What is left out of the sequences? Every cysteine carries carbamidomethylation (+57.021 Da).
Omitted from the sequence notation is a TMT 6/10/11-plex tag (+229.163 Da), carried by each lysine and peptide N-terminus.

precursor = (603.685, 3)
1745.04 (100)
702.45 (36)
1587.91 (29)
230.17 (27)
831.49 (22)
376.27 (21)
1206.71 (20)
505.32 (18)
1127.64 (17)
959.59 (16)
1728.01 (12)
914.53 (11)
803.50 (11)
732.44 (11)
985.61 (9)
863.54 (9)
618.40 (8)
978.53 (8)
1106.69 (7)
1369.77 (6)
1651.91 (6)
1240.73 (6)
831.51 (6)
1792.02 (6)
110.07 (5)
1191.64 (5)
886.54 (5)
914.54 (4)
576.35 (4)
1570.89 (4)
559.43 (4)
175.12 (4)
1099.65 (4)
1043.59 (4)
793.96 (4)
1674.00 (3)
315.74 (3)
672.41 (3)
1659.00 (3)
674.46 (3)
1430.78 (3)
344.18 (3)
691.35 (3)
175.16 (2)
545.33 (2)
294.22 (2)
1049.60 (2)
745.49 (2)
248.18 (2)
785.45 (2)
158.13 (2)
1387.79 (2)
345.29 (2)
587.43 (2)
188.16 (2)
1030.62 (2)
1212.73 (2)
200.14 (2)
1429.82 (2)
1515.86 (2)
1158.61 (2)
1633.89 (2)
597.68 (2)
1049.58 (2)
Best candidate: KDEM(ox)VNLEK
Probability: 0.99
Modified residues: oxidation on M4 | Explained intensity: 44% | Residues the ladder does not order: none
Peak labels:
m/z 376.27: y1
m/z 505.32: y2
m/z 618.40: y3
m/z 732.44: y4
m/z 831.51: y5
m/z 587.43: b1
m/z 294.22: b1 2+
m/z 702.45: b2
m/z 831.49: b3
m/z 978.53: b4
m/z 1191.64: b6
m/z 914.54: y6-CH4SO
m/z 1043.59: y7-CH4SO
m/z 1158.61: y8-CH4SO
m/z 914.53: b4-CH4SO
m/z 1127.64: b6-CH4SO
m/z 1240.73: b7-CH4SO
m/z 1369.77: b8-CH4SO
m/z 559.43: a1
m/z 674.46: a2
m/z 803.50: a3
m/z 597.68: parent-H2O 3+
m/z 230.17: whole tag

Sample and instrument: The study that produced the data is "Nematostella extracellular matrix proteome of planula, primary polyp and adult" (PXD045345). The sample was sourced from Nematostella vectensis. Sample conditions: material: decellularized mesoglea (extracellular matrix). For digestion, trypsin was used. The data come from Q Exactive.